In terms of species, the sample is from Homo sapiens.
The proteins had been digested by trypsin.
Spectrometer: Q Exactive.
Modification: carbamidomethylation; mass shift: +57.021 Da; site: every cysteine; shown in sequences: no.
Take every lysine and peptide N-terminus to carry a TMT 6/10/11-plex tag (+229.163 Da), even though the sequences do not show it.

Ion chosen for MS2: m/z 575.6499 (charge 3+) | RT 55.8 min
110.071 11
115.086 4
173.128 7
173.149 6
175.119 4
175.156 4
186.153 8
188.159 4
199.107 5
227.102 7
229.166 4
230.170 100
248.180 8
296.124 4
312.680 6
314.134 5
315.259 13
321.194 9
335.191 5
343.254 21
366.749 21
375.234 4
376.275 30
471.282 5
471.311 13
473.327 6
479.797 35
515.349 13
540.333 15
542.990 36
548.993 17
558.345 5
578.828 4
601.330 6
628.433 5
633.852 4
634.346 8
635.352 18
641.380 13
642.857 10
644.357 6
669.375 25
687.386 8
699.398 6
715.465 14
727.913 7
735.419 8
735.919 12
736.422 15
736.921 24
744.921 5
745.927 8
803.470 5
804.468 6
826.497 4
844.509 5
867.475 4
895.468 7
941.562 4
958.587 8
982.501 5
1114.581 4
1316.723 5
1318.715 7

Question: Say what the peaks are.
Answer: 199.107 int. EP-28, 227.102 int. EP, 230.170 whole tag, 296.124 int. PES-18, 314.134 int. PES, 315.259 a1, 343.254 b1, 366.749 y4^2+, 376.275 y1, 471.282 y6-17^2+, 471.311 b2, 479.797 y6^2+, 515.349 y2-17, 540.333 b3-98, 542.990 precursor-98^3+, 578.828 y8-98^2+, 628.433 y3-17, 642.857 y9-98^2+, 669.375 b4-98, 715.465 y4-17, 844.509 y5-17, 895.468 b6-98, 941.562 y6-17, 958.587 y6, 982.501 b7-98

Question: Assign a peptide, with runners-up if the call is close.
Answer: {"LQS(+79.97)EPESIRK": 0.99}